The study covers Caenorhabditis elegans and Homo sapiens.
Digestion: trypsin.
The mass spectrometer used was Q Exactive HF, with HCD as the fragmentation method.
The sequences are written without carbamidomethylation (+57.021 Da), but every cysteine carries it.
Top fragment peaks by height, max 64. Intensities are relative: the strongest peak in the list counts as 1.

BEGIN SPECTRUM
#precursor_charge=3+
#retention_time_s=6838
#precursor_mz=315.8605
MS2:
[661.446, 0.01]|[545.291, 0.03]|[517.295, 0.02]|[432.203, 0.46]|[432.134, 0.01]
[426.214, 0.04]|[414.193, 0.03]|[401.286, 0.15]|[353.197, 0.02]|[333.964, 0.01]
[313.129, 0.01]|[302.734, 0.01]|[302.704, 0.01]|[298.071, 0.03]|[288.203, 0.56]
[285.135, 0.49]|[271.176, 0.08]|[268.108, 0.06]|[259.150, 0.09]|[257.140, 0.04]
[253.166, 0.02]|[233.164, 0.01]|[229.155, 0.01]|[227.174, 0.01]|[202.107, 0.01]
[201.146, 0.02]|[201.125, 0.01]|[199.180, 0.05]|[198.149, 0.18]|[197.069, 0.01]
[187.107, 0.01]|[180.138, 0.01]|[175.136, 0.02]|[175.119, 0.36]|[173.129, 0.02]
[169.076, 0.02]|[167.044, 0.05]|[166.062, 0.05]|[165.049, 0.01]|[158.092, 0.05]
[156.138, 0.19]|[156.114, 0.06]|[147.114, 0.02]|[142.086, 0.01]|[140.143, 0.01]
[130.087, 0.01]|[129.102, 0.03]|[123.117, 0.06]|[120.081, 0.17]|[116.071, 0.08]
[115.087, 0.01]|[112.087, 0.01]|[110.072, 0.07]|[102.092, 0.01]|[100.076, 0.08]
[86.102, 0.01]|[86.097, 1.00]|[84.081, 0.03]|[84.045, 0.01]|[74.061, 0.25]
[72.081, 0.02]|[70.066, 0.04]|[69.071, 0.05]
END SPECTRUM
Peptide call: FHFLIIR (confidence 90%)
Modifications: none | Calculated mass: 944.5596 Da | Error: +0.1 ppm | Intensity explained: 67% | Cleavages seen: 5 of 6 | Precursor neutral mass: 944.560 Da
Fragment assignments:
- L/I immonium, 86.097
- H immonium, 110.072
- R-17 immonium, 112.087
- F immonium, 120.081
- y(1)-17, 158.092
- y(1), 175.119
- int(LI-28), 199.180
- y(3)(2+), 201.146
- int(LI), 227.174
- a(2), 257.140
- y(2)-17, 271.176
- b(2), 285.135
- y(2), 288.203
- y(3), 401.286
- b(3)-18, 414.193
- b(3), 432.203
- a(4), 517.295
- b(4), 545.291
- y(5), 661.446